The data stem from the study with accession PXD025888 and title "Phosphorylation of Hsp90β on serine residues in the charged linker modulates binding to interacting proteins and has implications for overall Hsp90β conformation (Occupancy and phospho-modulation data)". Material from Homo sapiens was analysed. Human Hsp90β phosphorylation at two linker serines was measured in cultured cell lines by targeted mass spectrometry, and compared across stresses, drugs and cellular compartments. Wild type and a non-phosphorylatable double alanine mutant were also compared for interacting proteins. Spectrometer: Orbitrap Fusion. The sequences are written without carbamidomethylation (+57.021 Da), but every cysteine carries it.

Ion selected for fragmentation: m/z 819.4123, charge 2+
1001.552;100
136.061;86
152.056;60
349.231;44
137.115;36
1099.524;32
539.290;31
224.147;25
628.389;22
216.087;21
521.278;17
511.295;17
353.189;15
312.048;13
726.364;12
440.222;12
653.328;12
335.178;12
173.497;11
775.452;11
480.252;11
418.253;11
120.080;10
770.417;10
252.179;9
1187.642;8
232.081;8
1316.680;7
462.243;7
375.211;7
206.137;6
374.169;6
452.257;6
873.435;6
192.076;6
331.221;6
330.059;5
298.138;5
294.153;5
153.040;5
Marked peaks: 120.080 is Imm-F, 137.115 is y1-H2O, 206.137 is b2-H2O, 224.147 is b2, 252.179 is y2, 331.221 is y3-H2O, 335.178 is b3-H2O, 349.231 is y3, 353.189 is b3, 374.169 is internal PEF, 418.253 is y4-H3PO4, 440.222 is b4, 452.257 is internal K(+8)ESV, 511.295 is a5, 521.278 is b5-H2O, 539.290 is b5, 628.389 is y6-H3PO4, 726.364 is y6, 770.417 is precursor-H3PO4²⁺, 775.452 is y7-H3PO4, 873.435 is y7, 1001.552 is y9-H3PO4, 1099.524 is y9, 1187.642 is y11-H3PO4, 1316.680 is y12-H3PO4
Proposed sequence: SK(+8)ESVPEFPLS(ph)PPK(+8)
Confidence: very strong, 99%
Monoisotopic mass: 1636.8084 Da; Precursor error: +1.0 ppm; Bond coverage: 8 of 13; Taxon: Homo sapiens; Neutral mass: 1636.810 Da; Order taken from the database: S1-K2, P6-E7, P9-S11, P13-K14